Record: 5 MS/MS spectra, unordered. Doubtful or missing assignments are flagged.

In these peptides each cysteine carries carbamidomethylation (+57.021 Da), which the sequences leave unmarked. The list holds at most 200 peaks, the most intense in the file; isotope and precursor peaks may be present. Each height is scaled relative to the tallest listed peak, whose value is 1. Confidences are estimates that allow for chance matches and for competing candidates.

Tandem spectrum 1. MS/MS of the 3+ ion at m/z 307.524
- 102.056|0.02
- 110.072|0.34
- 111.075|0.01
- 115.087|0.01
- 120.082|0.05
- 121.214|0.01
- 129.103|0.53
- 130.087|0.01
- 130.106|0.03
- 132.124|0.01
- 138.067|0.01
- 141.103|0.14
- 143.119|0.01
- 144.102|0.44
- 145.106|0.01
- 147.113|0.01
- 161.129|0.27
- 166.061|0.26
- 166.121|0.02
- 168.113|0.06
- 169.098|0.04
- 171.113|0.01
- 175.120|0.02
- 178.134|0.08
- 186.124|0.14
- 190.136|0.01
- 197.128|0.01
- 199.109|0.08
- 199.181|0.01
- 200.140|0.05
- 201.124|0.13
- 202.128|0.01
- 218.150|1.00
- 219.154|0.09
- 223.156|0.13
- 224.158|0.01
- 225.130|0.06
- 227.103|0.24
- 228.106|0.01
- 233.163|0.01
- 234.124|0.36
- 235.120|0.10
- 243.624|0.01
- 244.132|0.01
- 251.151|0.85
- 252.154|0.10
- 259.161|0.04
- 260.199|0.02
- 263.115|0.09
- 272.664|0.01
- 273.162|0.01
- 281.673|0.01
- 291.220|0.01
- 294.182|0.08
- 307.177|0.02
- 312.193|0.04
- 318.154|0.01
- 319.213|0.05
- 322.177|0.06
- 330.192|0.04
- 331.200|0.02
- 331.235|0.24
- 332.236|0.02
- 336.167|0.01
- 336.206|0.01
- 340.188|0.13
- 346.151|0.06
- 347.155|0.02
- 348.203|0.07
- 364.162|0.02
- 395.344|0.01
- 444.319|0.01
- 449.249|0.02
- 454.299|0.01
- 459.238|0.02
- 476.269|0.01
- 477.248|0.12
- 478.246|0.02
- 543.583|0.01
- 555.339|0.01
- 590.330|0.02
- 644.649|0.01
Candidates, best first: none found

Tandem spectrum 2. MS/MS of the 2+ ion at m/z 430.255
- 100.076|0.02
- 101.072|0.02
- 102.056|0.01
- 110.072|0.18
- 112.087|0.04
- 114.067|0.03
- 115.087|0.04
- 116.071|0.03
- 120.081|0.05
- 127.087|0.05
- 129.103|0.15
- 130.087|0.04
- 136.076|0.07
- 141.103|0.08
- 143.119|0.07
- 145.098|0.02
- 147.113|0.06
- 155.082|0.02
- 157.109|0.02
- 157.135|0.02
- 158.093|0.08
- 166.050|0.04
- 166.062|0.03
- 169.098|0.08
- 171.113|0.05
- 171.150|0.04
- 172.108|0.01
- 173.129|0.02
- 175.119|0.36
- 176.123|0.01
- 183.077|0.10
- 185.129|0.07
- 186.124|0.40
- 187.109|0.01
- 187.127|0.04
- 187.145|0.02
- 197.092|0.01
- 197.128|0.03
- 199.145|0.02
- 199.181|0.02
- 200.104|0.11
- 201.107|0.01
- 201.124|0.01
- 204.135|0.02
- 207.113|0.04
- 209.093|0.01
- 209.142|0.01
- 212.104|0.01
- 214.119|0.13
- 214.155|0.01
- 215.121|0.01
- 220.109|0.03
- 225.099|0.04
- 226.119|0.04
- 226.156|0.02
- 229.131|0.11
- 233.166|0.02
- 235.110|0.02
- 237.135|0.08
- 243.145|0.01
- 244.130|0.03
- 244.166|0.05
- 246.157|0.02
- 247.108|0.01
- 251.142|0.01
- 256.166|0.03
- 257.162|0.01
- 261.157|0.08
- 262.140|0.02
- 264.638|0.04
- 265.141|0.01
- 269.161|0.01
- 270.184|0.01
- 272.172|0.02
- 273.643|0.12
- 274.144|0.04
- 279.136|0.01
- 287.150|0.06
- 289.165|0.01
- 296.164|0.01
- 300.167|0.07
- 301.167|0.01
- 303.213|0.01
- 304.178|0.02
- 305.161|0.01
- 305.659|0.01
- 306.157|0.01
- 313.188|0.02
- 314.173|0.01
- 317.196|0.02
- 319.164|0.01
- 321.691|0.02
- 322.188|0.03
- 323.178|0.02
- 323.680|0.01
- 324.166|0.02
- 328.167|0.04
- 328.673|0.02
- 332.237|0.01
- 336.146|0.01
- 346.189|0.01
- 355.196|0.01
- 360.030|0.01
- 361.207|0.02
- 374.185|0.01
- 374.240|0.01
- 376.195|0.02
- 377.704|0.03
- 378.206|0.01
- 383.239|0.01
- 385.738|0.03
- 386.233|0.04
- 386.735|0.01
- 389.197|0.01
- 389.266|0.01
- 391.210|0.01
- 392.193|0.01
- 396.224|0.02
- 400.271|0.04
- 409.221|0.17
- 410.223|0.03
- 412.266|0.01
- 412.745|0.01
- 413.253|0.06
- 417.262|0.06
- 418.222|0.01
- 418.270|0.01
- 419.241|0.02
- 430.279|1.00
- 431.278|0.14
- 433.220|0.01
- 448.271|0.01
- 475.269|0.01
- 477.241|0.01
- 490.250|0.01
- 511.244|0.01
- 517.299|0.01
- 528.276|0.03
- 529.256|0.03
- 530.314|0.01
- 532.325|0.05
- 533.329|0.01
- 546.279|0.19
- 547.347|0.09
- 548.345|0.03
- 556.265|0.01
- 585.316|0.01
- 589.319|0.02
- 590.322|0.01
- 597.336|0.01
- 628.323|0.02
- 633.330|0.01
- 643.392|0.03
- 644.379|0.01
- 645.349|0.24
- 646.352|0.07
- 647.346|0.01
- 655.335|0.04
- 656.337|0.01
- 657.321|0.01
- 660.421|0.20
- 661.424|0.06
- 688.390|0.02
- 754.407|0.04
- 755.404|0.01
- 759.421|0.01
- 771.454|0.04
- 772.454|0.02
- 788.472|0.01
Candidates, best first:
1) VAVVEVDK picked at isotope +1	0.75
Ions assigned:
102.056,imm E
129.103,y1-18
130.087,y1-17
143.119,a2
147.113,y1
171.113,b2
244.130,y2-18
262.140,y2
270.184,b3
361.207,y3
490.250,y4
589.319,y5
590.322,y5 isotope
688.390,y6
759.421,y7

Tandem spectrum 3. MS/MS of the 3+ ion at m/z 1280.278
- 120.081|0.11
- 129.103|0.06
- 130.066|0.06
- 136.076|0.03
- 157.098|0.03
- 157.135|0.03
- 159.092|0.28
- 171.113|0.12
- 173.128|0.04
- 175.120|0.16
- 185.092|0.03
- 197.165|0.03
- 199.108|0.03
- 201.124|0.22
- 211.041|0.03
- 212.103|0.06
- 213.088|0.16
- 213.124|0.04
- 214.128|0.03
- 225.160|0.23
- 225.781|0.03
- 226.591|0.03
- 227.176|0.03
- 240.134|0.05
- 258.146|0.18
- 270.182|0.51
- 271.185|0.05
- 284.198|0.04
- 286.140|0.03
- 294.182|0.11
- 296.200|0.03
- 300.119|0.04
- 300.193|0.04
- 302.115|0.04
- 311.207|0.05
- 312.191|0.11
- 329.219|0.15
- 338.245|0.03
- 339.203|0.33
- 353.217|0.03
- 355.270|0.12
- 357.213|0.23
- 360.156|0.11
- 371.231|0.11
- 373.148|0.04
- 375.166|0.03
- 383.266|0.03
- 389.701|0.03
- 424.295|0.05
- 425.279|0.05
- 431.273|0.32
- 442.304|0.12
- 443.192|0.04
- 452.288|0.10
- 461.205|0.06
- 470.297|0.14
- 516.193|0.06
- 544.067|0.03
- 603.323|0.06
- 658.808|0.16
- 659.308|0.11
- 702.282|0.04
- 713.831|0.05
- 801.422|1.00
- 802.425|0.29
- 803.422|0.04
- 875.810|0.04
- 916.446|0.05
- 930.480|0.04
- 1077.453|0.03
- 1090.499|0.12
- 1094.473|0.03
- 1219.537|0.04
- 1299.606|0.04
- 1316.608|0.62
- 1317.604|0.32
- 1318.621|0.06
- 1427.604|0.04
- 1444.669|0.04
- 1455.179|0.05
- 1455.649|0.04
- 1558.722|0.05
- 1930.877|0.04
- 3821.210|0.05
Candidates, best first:
1) LGVLSPDFTPNYTNEFLDWALQ[+0.9840]PESSDPTGDQKR	0.35
2) LGVLSPDFTPNYTNEFLDWALQPESSDPTGDQKR picked at isotope +1	0.05
3) LGVLSPDFTPNYTN[+0.9840]EFLDWALQPESSDPTGDQKR	0.05
4) LGVLSPDFTPN[+0.9840]YTNEFLDWALQPESSDPTGDQKR	0.05
Ions assigned (best match):
120.081,imm F
129.103,int. GV-28
136.076,imm Y
157.098,int. GV
159.092,imm W
171.113,b2
173.128,int. LS-28
175.120,y1
185.092,int. SP
199.108,int. TP
201.124,int. LS
212.103,int. PN
213.088,int. PD
270.182,b3
271.185,b3 isotope
300.119,int. SPD
300.193,int. VLS
302.115,int. DW
355.270,a4
357.213,int. GVLS
360.156,int. PDF
373.148,int. DWA
375.166,int. PNY
383.266,b4
431.273,y3
442.304,a5
452.288,b5-18
461.205,int. PDFT
470.297,b5
516.193,int. PESSD
603.323,y5
658.808,y12^2
659.308,y12^2 isotope
801.422,y7
802.425,y7 isotope
803.422,y7 2nd isotope
916.446,y8
1090.499,y10
1316.608,y12
1317.604,y12 isotope
1455.179,y25^2
1558.722,y14
1930.877,y17

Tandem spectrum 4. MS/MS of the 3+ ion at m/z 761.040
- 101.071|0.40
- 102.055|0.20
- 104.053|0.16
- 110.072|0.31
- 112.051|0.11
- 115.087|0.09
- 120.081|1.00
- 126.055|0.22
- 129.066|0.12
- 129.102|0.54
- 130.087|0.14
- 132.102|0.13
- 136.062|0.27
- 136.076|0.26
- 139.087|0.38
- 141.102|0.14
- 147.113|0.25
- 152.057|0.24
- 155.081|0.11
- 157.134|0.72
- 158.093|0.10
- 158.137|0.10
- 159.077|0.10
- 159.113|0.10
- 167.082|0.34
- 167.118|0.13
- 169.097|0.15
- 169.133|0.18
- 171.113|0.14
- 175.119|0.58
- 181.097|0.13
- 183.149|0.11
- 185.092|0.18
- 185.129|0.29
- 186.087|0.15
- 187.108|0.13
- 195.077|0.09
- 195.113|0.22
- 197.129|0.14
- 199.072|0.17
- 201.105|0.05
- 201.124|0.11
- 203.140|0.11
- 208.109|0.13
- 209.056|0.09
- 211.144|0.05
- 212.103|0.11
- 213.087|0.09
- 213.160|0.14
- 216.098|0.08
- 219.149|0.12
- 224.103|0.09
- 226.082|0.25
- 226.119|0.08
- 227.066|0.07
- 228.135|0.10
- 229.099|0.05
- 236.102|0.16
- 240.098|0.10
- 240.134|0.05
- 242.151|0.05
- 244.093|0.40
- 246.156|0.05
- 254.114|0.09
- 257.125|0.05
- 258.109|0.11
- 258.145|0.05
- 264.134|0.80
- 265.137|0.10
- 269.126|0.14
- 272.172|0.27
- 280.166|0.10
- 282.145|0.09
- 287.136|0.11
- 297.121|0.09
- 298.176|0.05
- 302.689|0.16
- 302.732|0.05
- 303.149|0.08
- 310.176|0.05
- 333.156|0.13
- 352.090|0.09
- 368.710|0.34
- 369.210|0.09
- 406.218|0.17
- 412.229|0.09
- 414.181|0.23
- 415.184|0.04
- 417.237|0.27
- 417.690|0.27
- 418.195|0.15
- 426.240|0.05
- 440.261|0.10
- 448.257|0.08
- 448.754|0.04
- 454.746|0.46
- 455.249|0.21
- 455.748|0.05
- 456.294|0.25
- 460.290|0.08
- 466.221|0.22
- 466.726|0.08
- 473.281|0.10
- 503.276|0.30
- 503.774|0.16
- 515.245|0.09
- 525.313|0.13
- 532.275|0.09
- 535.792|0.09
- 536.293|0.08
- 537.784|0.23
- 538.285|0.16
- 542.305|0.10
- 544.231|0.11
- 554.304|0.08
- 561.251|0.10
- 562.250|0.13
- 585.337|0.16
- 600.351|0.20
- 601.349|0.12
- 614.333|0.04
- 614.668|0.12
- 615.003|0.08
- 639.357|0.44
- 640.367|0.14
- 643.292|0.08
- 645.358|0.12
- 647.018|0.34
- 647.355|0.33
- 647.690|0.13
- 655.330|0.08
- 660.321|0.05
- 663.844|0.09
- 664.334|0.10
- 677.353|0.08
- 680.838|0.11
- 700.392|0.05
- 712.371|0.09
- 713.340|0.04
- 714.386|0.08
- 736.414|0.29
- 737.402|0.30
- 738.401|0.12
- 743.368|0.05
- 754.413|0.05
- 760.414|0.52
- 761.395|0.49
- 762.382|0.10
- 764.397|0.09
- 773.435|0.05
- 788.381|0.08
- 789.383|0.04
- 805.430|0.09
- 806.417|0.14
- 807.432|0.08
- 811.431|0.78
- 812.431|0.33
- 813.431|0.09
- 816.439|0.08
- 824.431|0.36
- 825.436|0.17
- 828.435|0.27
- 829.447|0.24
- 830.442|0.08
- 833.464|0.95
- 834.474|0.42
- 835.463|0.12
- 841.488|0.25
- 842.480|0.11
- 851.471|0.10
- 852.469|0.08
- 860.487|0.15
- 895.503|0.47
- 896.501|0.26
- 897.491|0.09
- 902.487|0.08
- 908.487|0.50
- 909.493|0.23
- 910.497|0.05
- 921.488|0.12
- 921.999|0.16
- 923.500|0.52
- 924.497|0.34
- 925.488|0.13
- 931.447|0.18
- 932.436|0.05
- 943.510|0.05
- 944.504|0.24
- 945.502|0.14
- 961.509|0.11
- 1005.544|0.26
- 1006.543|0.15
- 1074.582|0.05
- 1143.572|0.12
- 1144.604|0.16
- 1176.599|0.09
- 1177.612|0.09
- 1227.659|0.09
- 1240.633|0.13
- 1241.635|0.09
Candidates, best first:
1) APSRLPDSVPSS[+79.9663]PPPEEPLAR picked at isotope +2	0.85
2) APSRLPDSVPS[+79.9663]SPPPEEPLAR picked at isotope +2	0.10
Theoretical neutral mass: 2278.0995 Da; Bonds covered: 15 of 20; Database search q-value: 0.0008; Taxon: Neurospora crassa
Ions assigned (best match):
102.055,imm E
141.102,a2
158.093,y1-17
169.097,b2
175.119,y1
228.135,a3
246.156,y2
352.090,int. PSS[+79.9663]
406.218,y7^2
412.229,b4
454.746,y8^2
455.249,y8^2 isotope
455.748,y8^2 2nd isotope
456.294,y4
503.276,y9^2
503.774,y9^2 isotope
525.313,b5
537.784,y10-98^2
538.285,y10-98^2 isotope
554.304,b11^2
585.337,y5
714.386,y6
737.402,b7
738.401,b7 isotope
806.417,b8-18
811.431,y7
812.431,y7 isotope
813.431,y7 2nd isotope
824.431,b8
825.436,b8 isotope
895.503,a9
896.501,a9 isotope
908.487,y8
909.493,y8 isotope
910.497,y8 2nd isotope
923.500,b9
924.497,b9 isotope
1005.544,y9
1006.543,y9 isotope
1176.599,b12-98
1177.612,b12-98 isotope

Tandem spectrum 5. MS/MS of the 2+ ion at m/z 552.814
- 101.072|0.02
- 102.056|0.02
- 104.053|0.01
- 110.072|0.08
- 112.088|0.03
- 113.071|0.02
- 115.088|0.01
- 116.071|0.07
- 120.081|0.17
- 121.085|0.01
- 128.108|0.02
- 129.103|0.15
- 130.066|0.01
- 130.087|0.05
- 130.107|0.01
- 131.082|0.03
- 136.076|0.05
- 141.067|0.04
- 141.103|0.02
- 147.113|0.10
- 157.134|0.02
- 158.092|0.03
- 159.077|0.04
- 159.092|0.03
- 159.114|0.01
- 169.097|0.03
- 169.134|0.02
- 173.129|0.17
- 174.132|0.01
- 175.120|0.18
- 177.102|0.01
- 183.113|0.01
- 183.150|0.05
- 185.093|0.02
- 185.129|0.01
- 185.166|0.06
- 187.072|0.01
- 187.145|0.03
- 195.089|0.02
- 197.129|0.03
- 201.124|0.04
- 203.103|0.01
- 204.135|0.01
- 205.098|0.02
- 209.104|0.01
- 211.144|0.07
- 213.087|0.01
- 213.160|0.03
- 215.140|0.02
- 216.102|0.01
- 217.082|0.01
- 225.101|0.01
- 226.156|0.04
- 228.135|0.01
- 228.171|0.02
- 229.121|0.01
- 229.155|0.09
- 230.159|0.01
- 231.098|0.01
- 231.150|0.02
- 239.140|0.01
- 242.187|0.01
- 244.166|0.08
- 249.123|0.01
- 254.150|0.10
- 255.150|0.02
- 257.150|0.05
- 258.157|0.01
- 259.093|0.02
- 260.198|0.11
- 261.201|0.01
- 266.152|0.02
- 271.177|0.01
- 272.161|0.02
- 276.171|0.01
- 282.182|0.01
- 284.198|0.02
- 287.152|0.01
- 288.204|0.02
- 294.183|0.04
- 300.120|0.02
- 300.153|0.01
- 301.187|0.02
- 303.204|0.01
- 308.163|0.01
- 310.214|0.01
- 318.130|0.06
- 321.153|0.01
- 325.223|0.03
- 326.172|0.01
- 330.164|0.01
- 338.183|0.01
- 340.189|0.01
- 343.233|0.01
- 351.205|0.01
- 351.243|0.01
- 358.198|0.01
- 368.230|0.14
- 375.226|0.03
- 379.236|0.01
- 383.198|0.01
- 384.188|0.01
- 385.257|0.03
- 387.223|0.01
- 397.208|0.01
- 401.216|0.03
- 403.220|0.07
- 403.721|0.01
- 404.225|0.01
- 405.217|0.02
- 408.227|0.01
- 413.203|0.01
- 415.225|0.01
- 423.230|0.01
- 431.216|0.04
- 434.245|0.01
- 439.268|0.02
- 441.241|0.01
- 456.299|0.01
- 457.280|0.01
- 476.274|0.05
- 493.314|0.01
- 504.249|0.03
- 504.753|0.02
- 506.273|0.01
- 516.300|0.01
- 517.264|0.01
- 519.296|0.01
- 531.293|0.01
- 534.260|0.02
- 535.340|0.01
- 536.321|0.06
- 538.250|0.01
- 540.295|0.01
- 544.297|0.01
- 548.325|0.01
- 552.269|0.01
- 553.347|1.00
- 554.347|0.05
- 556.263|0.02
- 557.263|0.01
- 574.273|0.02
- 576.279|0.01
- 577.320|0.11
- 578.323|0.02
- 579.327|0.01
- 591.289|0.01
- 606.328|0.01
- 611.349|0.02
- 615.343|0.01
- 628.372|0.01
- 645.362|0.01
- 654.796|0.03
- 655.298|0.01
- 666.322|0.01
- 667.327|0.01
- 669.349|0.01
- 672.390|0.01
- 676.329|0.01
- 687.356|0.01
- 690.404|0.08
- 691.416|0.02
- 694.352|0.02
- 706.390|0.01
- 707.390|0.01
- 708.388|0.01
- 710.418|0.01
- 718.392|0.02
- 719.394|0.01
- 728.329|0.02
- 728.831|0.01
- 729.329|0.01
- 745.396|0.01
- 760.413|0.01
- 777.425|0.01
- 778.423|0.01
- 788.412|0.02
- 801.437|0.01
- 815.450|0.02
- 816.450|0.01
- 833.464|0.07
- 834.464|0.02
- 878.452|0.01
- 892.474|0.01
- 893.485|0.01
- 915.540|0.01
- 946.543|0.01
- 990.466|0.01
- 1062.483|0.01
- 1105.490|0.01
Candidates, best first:
1) GTIE[+14.0157]ITTDLK	0.90
Theoretical neutral mass: 1103.6074 Da; Bonds covered: 8 of 9; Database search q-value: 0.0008; Taxon: Neurospora crassa
Ions assigned:
129.103,y1-18
130.087,y1-17
130.107,y1-18 isotope
131.082,a2
141.067,b2-18
147.113,y1
159.077,b2
242.187,y2-18
244.166,a3
254.150,b3-18
260.198,y2
261.201,y2 isotope
272.161,b3
300.120,int. TTD-18
318.130,int. TTD
330.164,int. TDL
358.198,y3-17
375.226,y3
387.223,a4
397.208,b4-18
408.227,y7-18^2
415.225,b4
431.216,int. ITTD
476.274,y4
544.297,p-17^2
577.320,y5
578.323,y5 isotope
579.327,y5 2nd isotope
672.390,y6-18
690.404,y6
815.450,y7-18
816.450,y7-18 isotope
833.464,y7
834.464,y7 isotope
946.543,y8

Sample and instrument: Taxon: Neurospora crassa. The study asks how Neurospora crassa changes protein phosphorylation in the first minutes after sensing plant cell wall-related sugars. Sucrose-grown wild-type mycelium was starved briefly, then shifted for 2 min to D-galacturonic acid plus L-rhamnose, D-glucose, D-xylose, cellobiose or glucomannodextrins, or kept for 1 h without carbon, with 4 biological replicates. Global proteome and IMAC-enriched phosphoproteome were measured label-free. Proteolysis was carried out with trypsin. The mass spectrometer was Q Exactive.